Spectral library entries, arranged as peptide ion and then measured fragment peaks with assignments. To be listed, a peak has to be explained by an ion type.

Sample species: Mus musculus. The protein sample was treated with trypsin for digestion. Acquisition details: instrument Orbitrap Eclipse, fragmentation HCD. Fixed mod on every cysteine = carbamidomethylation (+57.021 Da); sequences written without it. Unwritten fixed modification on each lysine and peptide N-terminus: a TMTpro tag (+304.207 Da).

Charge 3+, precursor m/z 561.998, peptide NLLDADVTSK
[946.517] 100 b6;
[532.342] 85 b2;
[639.401] 70 y3;
[538.353] 68 y2;
[760.453] 50 b4;
[451.321] 40 y1;
[645.426] 32 b3;
[419.258] 32 b1;
[831.490] 11 b5;
[504.347] 9 a2;
[187.072] 9 internal DA;
[302.099] 8 internal DAD;
[229.119] 8 internal LD;
[738.469] 6 y4;
[305.215] 6 intact tag;
[159.077] 5 internal DA-CO;
[853.495] 4 y5;
[201.124] 4 internal VT;
[1045.585] 4 b7;
[621.390] 3 y3-H2O;
[617.431] 3 a3;
[928.507] 3 b6-H2O;
[520.342] 3 y2-H2O;
[161.092] 3 internal TS-CO;
[929.491] 3 b6-NH3;
[415.183] 3 internal LDAD;
[342.203] 2 internal LLD;
[628.399] 2 b3-NH3;
[298.140] 2 internal DVT-H2O;
[269.680] 2 y2(2+);
[173.129] 2 internal VT-CO;
[316.151] 2 internal DVT;
[189.087] 2 internal TS;
[171.077] 2 internal TS-H2O;
[391.263] 1 a1;
[720.460] 1 y4-H2O;
[743.426] 1 b4-NH3
Conf.: secure, 99%